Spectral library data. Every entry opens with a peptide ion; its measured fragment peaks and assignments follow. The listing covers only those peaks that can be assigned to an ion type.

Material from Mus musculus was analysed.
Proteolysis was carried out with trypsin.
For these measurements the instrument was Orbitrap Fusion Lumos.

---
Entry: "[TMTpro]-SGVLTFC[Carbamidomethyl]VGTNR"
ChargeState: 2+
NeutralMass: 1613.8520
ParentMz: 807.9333
productMz: [120.080,158.092,175.118,272.135,305.214,392.246,447.230,449.267,520.340,546.299,548.335,661.419,744.456,762.467,909.527,1067.528]
y: [72.6,20.0,69.5,17.8,100.0,25.1,21.2,24.3,21.9,20.1,44.9,40.8,19.3,19.4,11.1,23.8]
ion: ["F immonium","y1-NH3","y1","y2-NH3","whole tag","b1","y4","b2","a3","y5","b3","b4","b5-H2O","b5","b6","y9"]
Estimated probability: 0.99

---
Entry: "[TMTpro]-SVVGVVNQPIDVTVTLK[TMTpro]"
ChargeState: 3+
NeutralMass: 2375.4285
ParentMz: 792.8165
productMz: [173.128,183.149,201.123,211.143,214.118,243.108,305.214,326.171,392.246,425.239,451.319,463.319,491.314,562.390,564.403,590.382,647.403,665.450,718.477,746.472,764.517,845.539,865.565,959.581,964.632,1059.642,1070.613,1079.660,1087.639,1289.795]
y: [3.6,17.1,5.5,8.2,5.2,8.3,26.5,35.9,11.4,5.9,69.2,3.9,18.2,3.7,25.7,25.2,66.2,38.7,13.0,100.0,12.8,35.7,16.1,17.7,4.4,4.5,3.6,6.5,38.3,4.5]
ion: ["internal-VT-CO","internal-PI-CO","internal-VT","internal-PI","internal-VN","internal-NQ","whole tag","internal-PID","b1","internal-PIDV","y1","a2","b2","a3","y2","b3","b4","y3","a5","b5","y4","b6","y5","b7","y6","a8","b8-NH3","y7","b8","y9"]
Estimated probability: 0.99

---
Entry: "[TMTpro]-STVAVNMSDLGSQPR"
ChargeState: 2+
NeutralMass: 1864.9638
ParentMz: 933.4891
productMz: [158.092,175.118,246.090,255.145,272.171,285.155,305.213,364.251,392.246,400.230,465.299,475.282,493.293,544.283,564.367,592.362,657.367,663.399,762.467,772.393,876.509,990.465,1087.480,1104.508,1203.576,1209.606,1274.614]
y: [5.8,14.0,3.1,26.3,22.0,4.3,10.5,4.4,16.7,3.9,3.4,4.6,17.3,9.1,6.5,20.5,100.0,32.5,16.3,5.8,10.9,5.5,5.5,12.7,11.8,7.1,16.5]
ion: ["y1-NH3","y1","internal-NM","y2-NH3","y2","internal-AVN","whole tag","a1","b1","y3","a2","b2-H2O","b2","y5","a3","b3","y6","b4","b5","y7","b6","y9","y10-NH3","y10","y11","b9","y12"]
Estimated probability: 0.99

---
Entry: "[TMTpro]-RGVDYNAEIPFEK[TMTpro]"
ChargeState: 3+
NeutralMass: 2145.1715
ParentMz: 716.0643
productMz: [120.080,136.075,217.133,245.128,305.214,374.170,451.319,580.361,727.429,732.431,824.482,981.542,1009.536,1052.579,1080.574,1181.620,1209.615,1294.704,1322.699]
y: [6.7,13.8,12.2,4.7,21.0,3.8,56.8,20.7,23.7,43.8,35.9,4.7,39.4,26.1,26.9,52.0,100.0,12.2,4.4]
ion: ["F immonium","Y immonium","internal-PF-CO","internal-PF","whole tag","internal-PFE","y1","y2","y3","b4","y4","a6","b6","a7","b7","a8","b8","a9","b9"]
Estimated probability: 0.99

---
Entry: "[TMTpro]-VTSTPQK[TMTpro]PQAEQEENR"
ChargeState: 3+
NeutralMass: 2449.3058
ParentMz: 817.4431
productMz: [158.092,175.118,226.118,272.135,289.161,297.155,305.214,376.287,404.282,418.204,426.198,505.330,547.247,574.349,592.361,658.419,665.414,675.304,675.398,693.409,804.348,875.383,918.520,1003.440,1083.467,1100.493,1322.827,1350.819,1532.793,1740.881,1757.905,1945.977,2047.029,2450.310]
y: [3.2,15.6,9.2,8.1,19.5,4.0,30.7,15.6,33.3,11.6,4.7,12.0,3.9,4.3,16.1,7.9,7.1,17.4,7.9,21.9,7.8,13.6,6.9,5.7,11.1,100.0,4.9,21.3,11.7,3.2,40.9,4.6,5.3,23.2]
ion: ["y1-NH3","y1","internal-PQ","y2-NH3","y2","internal-PQA","whole tag","a1","b1","y3","internal-PQAE","b2","y4","b3-H2O","b3","internal-PQK[TMTpro]","a4","y5","b4-H2O","b4","y6","y7","b6","y8","y9-NH3","y9","a7","b7","y10","y12-NH3","y12","y14","y15","prec"]
Estimated probability: 0.99